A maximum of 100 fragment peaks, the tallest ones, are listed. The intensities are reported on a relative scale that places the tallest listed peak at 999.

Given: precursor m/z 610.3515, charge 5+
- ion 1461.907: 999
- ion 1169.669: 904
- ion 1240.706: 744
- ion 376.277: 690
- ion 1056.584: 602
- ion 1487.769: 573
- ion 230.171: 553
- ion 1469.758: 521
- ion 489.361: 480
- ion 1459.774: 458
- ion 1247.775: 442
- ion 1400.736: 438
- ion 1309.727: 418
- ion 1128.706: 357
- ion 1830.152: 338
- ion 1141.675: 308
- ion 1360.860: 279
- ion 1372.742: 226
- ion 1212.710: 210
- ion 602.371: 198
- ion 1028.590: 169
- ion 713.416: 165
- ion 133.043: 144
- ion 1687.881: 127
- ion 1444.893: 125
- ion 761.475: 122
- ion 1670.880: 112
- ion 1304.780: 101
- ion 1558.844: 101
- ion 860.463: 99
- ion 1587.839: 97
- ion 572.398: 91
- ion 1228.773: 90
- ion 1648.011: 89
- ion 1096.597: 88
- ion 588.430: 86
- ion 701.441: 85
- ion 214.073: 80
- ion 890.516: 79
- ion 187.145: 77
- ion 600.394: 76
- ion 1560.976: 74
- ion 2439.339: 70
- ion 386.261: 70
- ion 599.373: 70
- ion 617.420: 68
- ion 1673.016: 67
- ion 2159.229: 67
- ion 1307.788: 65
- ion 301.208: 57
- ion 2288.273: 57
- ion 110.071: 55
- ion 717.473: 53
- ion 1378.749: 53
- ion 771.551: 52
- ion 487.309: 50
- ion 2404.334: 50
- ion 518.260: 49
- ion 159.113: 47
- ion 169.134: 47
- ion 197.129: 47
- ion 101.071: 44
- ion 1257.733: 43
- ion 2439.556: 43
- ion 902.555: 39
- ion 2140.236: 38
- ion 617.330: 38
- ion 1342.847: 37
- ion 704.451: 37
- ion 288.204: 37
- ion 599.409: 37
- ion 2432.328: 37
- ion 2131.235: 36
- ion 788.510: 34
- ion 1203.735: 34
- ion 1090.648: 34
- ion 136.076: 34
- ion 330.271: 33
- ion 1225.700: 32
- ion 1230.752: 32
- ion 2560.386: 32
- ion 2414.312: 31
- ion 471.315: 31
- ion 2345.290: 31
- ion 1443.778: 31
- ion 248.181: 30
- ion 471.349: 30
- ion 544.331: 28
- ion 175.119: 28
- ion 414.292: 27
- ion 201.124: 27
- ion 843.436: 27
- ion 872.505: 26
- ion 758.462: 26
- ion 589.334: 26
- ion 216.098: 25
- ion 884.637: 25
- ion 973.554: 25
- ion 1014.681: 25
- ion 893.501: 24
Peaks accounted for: y1 (376.28), y2 (489.36), y3 (617.42), y4 (704.45), y5 (761.48), y6 (890.52), y7 (1247.78), y8 (1360.86), y9 (1461.91), y10 (1560.98), y11 (1648.01), b1 (301.21), b3 (518.26), b4 (617.33), b6 (860.46), b8 (1056.58), b9 (1169.67), b10 (1240.71), b11 (1400.74), b12 (1487.77), b14 (1687.88), y2-H2O (471.35), y3-H2O (599.41), y3-NH3 (600.39), y6-H2O (872.51), y7-NH3 (1230.75), y8-H2O (1342.85), y9-NH3 (1444.89), b6-NH3 (843.44), b12-H2O (1469.76), b16-H2O (2140.24), b19-NH3 (2414.31), a4 (589.33), a8 (1028.59), a9 (1141.68), a10 (1212.71), a11 (1372.74), a12 (1459.77), int. PV-CO (169.13), int. PV (197.13), int. VT (201.12), int. SQ (216.10), int. K(+229.16)E (487.31), int. K(+229.16)EG (544.33), int. TIK(+229.16) (572.40), int. TIK(+229.16)E (701.44), Imm-Q (101.07), Imm-C(cam) (133.04), intact tag (230.17)
Best candidate: (+229.16)-AC(+57.02)GVSRPVIAC(+57.02)SVTIK(+229.16)EGSQLK(+229.16) (prob. 99%)
Modifications: a TMT 6/10/11-plex tag on the N-terminus, carbamidomethylation on C2, carbamidomethylation on C11, a TMT 6/10/11-plex tag on K16 and a TMT 6/10/11-plex tag on K22
Molecular formula: C123[13C]12H234N33[15N]3O38S2
Calculated monoisotopic mass: 3046.7240 Da
Intensity explained: 73%
Cleavages seen: 18 of 21
Source protein: NHP2-like protein 1 (SNU13, P55769)
Position in protein: 92-113
Organism: Homo sapiens
Neutral mass: 3046.721 Da
Residues whose order the peaks leave open: C2-G3, S5-R6, P7-V8

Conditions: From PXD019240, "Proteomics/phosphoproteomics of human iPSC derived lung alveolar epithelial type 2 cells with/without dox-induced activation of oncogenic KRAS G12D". The sample originates from Homo sapiens. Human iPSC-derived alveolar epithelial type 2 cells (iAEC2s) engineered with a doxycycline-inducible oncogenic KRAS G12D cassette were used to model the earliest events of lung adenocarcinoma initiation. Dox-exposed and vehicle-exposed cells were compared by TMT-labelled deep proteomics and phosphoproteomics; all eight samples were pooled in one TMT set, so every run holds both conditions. Conditions of this sample: strain: iPSC line with NKX2-1 GFP and SFTPC tdTomato reporters; material: iPSC-derived alveolar epithelial type 2 cells; genotype: doxycycline-inducible KRAS G12D in AAVS1; extract: whole proteome; tmt mix: doxycycline vs vehicle. The peptides result from digestion with trypsin. Mass spectrometer: Q Exactive HF-X. The software merged each recognised isotope cluster into one peak at charge 1.